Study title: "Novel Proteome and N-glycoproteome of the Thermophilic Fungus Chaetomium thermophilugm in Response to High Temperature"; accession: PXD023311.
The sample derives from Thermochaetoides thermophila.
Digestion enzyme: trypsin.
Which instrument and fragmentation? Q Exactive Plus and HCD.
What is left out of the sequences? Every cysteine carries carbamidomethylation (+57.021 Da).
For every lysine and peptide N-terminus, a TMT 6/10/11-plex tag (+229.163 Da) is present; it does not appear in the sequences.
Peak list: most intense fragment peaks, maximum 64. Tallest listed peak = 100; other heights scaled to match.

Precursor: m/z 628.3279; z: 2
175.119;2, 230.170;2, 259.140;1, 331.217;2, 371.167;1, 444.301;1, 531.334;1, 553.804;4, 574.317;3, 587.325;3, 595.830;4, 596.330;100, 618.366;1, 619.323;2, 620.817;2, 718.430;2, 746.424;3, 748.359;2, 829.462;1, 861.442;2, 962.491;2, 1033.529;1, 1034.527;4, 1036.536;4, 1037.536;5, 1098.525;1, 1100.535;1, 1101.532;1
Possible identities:
  TLSSQM[Oxidation]STR: probable
Formula: C47[13C]4H91N14[15N]O19S; Bond coverage: 6 of 8; Protein: Endoplasmic reticulum chaperone BiP (CTHT_0044200, G0S916); Species: Chaetomium thermophilum; Measured neutral mass: 1254.641 Da; Order not shown by the fragments: M6-T8
Annotated peaks:
175.119 y1
230.170 tag ion
259.140 y2-NH3
331.217 b1
444.301 b2
531.334 b3
596.330 prec-CH4SO^2
618.366 b4
619.323 prec-H2O^2
718.430 a5
746.424 b5
748.359 y7-CH4SO
829.462 b6-CH4SO
861.442 y8-CH4SO